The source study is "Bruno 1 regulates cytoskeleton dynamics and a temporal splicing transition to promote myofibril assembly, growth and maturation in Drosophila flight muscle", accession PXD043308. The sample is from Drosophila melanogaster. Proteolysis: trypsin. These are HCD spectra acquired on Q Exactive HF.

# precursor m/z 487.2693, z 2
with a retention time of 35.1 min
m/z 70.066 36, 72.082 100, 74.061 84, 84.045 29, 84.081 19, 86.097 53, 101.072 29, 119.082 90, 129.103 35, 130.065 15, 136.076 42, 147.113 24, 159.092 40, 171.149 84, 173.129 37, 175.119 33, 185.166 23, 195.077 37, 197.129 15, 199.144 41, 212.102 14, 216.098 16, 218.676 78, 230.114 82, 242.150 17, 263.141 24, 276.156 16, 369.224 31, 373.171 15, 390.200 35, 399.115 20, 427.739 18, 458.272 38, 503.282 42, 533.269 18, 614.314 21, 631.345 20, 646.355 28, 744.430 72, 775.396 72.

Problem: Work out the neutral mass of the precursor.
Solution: That works out to 972.524 Da: (m/z − 1.00728) × 2.

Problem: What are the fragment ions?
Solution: 147.113 (y1 +K); 276.156 (y2 +E); 390.200 (y3 +N); 503.282 (y4 +L); 631.345 (y5 +Q); 744.430 (y6 +L); 230.114 (b2 +TQ); 129.103 (y1-H2O); 373.171 (y3-NH3); 614.314 (y5-NH3); 427.739 (y7-H2O²⁺); 212.102 (b2-H2O); 74.061 (a1); 84.045 (imm. E-H2O); 84.081 (imm. K-NH3); 86.097 (imm. L/I); 101.072 (imm. Q)

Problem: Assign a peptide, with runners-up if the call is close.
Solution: TQLQLNEK - 99%